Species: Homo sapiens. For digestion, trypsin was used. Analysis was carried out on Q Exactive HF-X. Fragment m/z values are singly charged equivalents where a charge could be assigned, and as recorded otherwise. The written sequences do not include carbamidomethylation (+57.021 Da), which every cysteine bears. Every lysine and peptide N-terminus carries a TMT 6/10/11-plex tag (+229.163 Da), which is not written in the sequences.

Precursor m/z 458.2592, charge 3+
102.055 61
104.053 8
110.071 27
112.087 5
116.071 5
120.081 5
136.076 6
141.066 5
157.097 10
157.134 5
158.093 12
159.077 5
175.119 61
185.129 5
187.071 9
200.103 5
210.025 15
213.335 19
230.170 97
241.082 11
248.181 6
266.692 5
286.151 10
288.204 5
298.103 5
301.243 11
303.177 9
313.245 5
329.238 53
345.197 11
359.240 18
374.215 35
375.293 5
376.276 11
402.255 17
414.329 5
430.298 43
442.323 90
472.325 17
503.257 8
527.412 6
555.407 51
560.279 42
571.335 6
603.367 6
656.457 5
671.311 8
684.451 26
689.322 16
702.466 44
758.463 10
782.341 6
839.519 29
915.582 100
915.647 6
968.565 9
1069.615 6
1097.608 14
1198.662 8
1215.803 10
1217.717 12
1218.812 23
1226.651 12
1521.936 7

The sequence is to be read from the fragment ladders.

For the precursor at m/z 458.2592 in charge state 3+, the neutral mass is 1371.756 Da.

The y series goes from the C-terminus, and its starting value is water plus a proton (19.018):
y1 175.119: +156.101 = R
y2 303.177: +128.058 = Q
y3 374.215: +71.038 = A
y4 503.257: +129.042 = E
y5 560.279: +57.022 = G
y6 689.322: +129.043 = E
Last y ion to MH+: 683.44 = a stretch of undetermined residues

From a start of one proton (1.007), the b ions read from the N-terminal end:
b1 329.238: +328.231 = V with the terminal +229.16
b2 442.323: +113.085 = L/I
b3 555.407: +113.084 = L/I
b4 684.451: +129.044 = E
b? 1198.662: +514.211 = a stretch of undetermined residues
Subtracting water and the last b ion from MH+: 156.09 = R

VLLEEGEAQR matches; calculated mass 1371.756 Da. The mass differences alone cannot distinguish L from I.

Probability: 0.99
Identified fragments: 230.17: whole tag, 442.32: b2, 175.12: y1, 102.06: Imm-E, 329.24: b1, 555.41: b3, 560.28: y5, 374.22: y3, 684.45: b4, 689.32: y6, 158.09: y1-NH3, 301.24: a1, 286.15: y2-NH3, 303.18: y2, 503.26: y4, 1198.66: b9, 671.31: y6-H2O, 527.41: a3, 112.09: Imm-R-NH3, 414.33: a2, 656.46: a4